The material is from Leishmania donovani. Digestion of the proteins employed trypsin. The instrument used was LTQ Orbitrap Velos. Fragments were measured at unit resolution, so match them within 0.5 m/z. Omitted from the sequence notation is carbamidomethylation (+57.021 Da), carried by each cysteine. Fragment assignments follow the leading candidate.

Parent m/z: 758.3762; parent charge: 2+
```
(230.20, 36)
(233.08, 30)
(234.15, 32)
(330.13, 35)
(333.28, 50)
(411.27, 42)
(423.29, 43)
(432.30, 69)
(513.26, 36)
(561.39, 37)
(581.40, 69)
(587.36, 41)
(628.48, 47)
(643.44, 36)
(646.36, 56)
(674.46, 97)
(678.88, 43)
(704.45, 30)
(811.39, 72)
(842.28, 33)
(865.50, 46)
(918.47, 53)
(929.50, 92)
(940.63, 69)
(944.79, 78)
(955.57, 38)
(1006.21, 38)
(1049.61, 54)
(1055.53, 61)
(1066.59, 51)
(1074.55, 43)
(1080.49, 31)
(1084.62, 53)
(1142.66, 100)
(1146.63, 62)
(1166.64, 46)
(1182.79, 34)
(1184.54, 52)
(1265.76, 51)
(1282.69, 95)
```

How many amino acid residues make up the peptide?
Peptide length = 13 residues.

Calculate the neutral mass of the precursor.
The m/z less the proton mass (1.00728), all multiplied by 2, is 1514.738 Da.

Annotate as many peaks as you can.
* 233.08 = a(2)+
* 234.15 = y(2)+
* 333.28 = y(3)+
* 432.30 = y(4)+
* 561.39 = y(5)+
* 628.48 = y(11)++
* 674.46 = y(6)+
* 811.39 = y(7)+
* 940.63 = y(8)+
* 955.57 = b(8)+
* 1055.53 = y(9)+
* 1084.62 = b(9)+
* 1142.66 = y(10)+
* 1282.69 = b(11)+

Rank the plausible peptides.
EMLSDEHLEVVSK (confidence 0.99)